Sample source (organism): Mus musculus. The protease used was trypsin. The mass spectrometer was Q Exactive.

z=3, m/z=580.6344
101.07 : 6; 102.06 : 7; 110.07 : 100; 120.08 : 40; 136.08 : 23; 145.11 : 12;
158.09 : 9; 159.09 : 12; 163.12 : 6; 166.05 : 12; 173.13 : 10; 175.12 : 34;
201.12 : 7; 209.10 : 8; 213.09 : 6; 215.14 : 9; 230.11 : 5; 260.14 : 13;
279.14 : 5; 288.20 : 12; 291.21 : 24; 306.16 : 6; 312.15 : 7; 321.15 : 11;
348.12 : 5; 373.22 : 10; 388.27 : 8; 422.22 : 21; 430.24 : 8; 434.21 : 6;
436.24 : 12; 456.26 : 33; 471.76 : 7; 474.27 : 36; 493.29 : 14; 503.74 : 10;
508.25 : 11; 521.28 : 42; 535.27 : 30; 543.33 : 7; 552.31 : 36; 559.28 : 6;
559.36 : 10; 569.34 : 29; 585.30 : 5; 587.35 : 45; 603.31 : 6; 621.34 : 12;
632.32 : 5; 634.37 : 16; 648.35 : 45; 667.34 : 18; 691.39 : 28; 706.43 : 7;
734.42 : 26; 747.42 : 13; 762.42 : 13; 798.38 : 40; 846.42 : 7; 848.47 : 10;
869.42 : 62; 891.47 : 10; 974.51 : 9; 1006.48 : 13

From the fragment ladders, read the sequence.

With a charge of 3+, the precursor at m/z 580.6344 amounts to 1738.881 Da as a neutral molecule.

From the C-terminus, the y series, with water plus one proton (19.018) as its origin:
y1 175.12: +156.10 = R
y(n) 552.31: +377.19 = a gap of unknown composition
y(n) 667.34: +115.03 = D
y(n) 798.38: +131.04 = M
y(n) 869.42: +71.04 = A
y(n) 1006.48: +137.06 = H
From the end of the y ladder to the whole peptide (MH+): 733.41 = a gap of unknown composition

Starting from a proton (1.007), the b series reads from the N-terminus:
b1 260.14: +259.13 = D with the terminal +144.10
b2 373.22: +113.08 = L/I
b3 474.27: +101.05 = T
b4 587.35: +113.08 = L/I
b5 734.42: +147.07 = F

Result: (itraq4)-DLTLFHAMD{377.19}R, incomplete where a mass is shown. Mass does not tell L from I, so L stands for either.

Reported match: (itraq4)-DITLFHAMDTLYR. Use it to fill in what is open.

377.19 = TLY (calculated 377.195)
The whole peptide comes to 1738.883 Da, against 1738.881 measured.

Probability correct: 99%
Labelled peaks: immonium H at 110.07, immonium F at 120.08, immonium Y at 136.08, cleaved tag at 145.11, y1-NH3 at 158.09, y1 at 175.12, internal HA at 209.10, internal IT at 215.14, b1 at 260.14, y2-NH3 at 321.15, internal MDT at 348.12, b2 at 373.22, b6++ at 436.24, b3-H2O at 456.26, b7++ at 471.76, b3 at 474.27, y8++ at 503.74, y4 at 552.31, a4 at 559.36, b4-H2O at 569.34, b4 at 587.35, y5 at 667.34, a5 at 706.43, b5 at 734.42, y6 at 798.38, y7 at 869.42, y8 at 1006.48